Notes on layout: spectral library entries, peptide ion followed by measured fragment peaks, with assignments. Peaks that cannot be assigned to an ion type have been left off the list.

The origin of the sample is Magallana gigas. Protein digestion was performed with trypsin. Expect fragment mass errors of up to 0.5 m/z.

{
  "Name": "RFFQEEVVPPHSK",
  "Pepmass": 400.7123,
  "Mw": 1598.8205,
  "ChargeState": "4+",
  "mz_array": [382.3,446.9,511.4,354.8,290.3,565.3,419.4,332.9,502.4,468.4,451.3,579.3],
  "intensity_array": [100,58,37,36,35,30,28,27,24,23,20,17],
  "ann": ["y7^2","y8^2","y9^2","b5^2","b4^2","y5","b6^2","y6^2","y9-18^2","y4","b3","b4"]
}
Estimated confidence: near certain, 99%

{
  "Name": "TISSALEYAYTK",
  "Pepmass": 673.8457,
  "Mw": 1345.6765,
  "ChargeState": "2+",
  "mz_array": [664.7,1132.6,887.5,774.4,645.5,1133.5,411.3,936.5,918.5,482.3],
  "intensity_array": [100,84,39,30,21,18,17,13,13,12],
  "ann": ["prec-18^2","y10","y7","y6","y5","y10+i","y3","b9","b9-18","y4"]
}
Estimated confidence: near certain, 99%

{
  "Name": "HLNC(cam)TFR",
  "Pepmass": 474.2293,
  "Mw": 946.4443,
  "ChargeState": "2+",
  "mz_array": [697.3,251.2,465.4,810.4,698.3,223.2,811.4,745.3,583.3,175.1,347.3,423.3,773.4,584.3,680.3],
  "intensity_array": [100,44,40,38,33,20,14,12,10,8,7,4,4,4,4],
  "ann": ["y5","b2","prec-18^2","y6","y5+i","a2","y6+i","a6","y4","y1","b3-18","y3","b6","y4+i","y5-17"]
}
Estimated confidence: near certain, 99%